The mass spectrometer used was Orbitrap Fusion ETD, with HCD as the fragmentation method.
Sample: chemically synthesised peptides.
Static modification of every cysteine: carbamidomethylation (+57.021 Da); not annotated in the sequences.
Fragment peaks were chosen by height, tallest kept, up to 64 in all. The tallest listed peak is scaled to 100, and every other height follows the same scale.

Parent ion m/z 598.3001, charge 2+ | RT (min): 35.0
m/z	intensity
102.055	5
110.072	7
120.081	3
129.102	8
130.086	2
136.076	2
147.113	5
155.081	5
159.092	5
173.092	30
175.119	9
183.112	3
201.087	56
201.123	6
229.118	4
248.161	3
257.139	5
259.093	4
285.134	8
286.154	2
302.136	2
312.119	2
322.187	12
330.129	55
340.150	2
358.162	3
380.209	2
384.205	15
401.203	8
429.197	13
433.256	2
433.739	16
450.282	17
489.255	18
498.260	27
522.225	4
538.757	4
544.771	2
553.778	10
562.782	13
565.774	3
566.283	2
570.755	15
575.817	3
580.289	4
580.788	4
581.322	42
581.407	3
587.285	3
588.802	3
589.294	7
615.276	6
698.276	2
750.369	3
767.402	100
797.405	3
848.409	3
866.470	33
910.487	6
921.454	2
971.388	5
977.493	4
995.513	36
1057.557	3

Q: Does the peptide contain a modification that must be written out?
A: No.

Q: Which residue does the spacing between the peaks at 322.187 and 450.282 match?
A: It works out to 128.095, which fits lysine (K) (residue mass 128.095).

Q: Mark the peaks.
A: 175.119 is y1 +R, 322.187 is y2 +F, 450.282 is y3 +K, 581.322 is y4 +M, 767.402 is y5 +W, 384.205 is y5++, 866.470 is y6 +V, 433.739 is y6++, 995.513 is y7 +E, 498.260 is y7++, 562.782 is y8++ +E, 201.087 is b2 +AE, 330.129 is b3 +E, 429.197 is b4 +V, 615.276 is b5 +W, 433.256 is y3-NH3, 750.369 is y5-NH3, 977.493 is y7-H2O, 489.255 is y7-H2O++, 553.778 is y8-H2O++, 312.119 is b3-H2O, 173.092 is a2, 302.136 is a3, 401.203 is a4, 587.285 is a5, 589.294 is parent-H2O++, 201.123 is int(EV-CO), 229.118 is int(EV), 259.093 is int(EE), 286.154 is int(VW), 340.150 is int(EEV-H2O), 358.162 is int(EEV), 102.055 is E immonium, 120.081 is F immonium, 159.092 is W immonium

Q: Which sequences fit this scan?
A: AEEVWMKFR, confident, 99%

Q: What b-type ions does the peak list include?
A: b2, b3, b4 and b5.

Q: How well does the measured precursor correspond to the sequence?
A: The theoretical value, m/z 598.3001, yields a relative error of +0.1 ppm.

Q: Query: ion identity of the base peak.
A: m/z 767.402, ion y5, the last 5 residues (WMKFR), charge 1+.

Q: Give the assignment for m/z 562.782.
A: You are looking at y8++ at m/z 562.782, which corresponds to the last 8 residues (EEVWMKFR), charge 2+.